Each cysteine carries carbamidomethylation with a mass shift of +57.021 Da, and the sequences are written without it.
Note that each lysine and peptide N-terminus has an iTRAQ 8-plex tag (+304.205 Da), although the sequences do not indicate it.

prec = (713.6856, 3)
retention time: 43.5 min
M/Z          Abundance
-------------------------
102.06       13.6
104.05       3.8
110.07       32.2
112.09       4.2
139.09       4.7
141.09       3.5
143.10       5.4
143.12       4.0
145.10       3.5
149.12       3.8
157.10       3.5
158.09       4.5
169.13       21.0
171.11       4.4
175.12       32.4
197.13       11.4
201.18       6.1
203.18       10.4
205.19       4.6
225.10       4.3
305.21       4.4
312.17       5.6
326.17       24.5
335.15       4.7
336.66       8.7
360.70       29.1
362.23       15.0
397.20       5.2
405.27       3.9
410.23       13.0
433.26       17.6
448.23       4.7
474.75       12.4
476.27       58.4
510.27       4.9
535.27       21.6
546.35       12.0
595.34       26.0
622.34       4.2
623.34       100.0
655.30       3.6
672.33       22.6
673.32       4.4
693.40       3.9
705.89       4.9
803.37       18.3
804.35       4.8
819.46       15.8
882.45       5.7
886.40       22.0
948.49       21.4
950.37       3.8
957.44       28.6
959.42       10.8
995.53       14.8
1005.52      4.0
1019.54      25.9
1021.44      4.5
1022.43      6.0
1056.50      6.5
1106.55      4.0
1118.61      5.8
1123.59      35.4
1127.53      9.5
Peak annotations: 175.12 -> y1 | 335.15 -> y2 | 448.23 -> y3 | 535.27 -> y4 | 672.33 -> y5 | 336.66 -> y5(2+) | 803.37 -> y6 | 1021.44 -> y8 | 362.23 -> b1 | 476.27 -> b2 | 623.34 -> b3 | 819.46 -> b5 | 948.49 -> b6 | 1019.54 -> b7 | 1118.61 -> b8 | 158.09 -> y1-NH3 | 655.30 -> y5-NH3 | 957.44 -> y8-CH4SO | 1056.50 -> y9-CH4SO | 595.34 -> a3 | 143.12 -> internal AV-CO | 169.13 -> internal PV-CO | 171.11 -> internal AV | 197.13 -> internal PV | 225.10 -> internal HS | 397.20 -> internal PVEA | 102.06 -> imm. E | 104.05 -> imm. M | 110.07 -> imm. H | 112.09 -> imm. R-NH3
Proposed peptide: GNFPVEAVAM(+15.99)MHSICR [95%]; else GNFPVEAVAMM(+15.99)HSICR [5%]
The site of the modification is ambiguous.
Chemical formula: C84[13C]7H147N26[15N]O26S3; Theoretical neutral mass: 2138.0378 Da; Error: -1.3 ppm; Intensity explained: 63%; Cleavages seen: 13 of 15; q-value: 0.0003

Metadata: Digestion was done with trypsin. Instrument of acquisition: Q Exactive.